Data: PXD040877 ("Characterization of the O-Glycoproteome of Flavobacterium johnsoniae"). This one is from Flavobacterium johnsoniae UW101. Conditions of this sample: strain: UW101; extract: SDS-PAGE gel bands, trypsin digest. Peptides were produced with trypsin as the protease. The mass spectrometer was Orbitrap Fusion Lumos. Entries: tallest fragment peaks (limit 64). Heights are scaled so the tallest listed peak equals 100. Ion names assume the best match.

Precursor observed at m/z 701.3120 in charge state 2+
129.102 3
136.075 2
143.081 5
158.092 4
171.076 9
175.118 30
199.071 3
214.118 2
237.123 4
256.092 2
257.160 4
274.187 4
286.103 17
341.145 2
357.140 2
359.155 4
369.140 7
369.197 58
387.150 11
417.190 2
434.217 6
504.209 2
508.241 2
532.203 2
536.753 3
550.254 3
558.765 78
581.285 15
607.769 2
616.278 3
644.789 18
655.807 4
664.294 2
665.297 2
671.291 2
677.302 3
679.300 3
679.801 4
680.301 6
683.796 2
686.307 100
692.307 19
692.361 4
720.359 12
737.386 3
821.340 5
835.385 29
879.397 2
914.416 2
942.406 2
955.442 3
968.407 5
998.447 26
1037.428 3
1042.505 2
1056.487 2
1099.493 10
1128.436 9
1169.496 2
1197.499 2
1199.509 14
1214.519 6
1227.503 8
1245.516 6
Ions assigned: y(8)^2+ = 558.77, y(5)^2+ = 369.20, y(1) = 175.12, y(6)-17 = 835.39, y(7)-17 = 998.45, parent-18^2+ = 692.31, y(10)^2+ = 644.79, b(3) = 286.10, y(4) = 581.29, a(10) = 1199.51, y(5)-17 = 720.36, b(4) = 387.15, y(8)-17 = 1099.49, b(2) = 171.08, b(9) = 1128.44, b(10) = 1227.50, b(4)-18 = 369.14, y(9)-17 = 1214.52, y(3) = 434.22, a(2) = 143.08, b(7) = 821.34, b(8) = 968.41, a(4) = 359.16, y(2)-17 = 257.16, y(1)-17 = 158.09, y(2) = 274.19, y(9)^2+ = 616.28, y(5) = 737.39, y(8)-17^2+ = 550.25, b(5)-18 = 532.20, y(7)^2+ = 508.24, y(9)-17^2+ = 607.77, Imm-Y = 136.08, y(3)-17 = 417.19
Assignment: (+26)-SGDTYDRFC(cam)VR
How sure: strong, 85%
Next best: none close
Theoretical neutral mass: 1400.6143 Da
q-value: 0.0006
Source protein: NADH-quinone oxidoreductase subunit D (nuoD, A5FKI7)
Position in protein: 271-281
Precursor neutral mass: 1400.609 Da
Stretches of unproven order: Y5-D6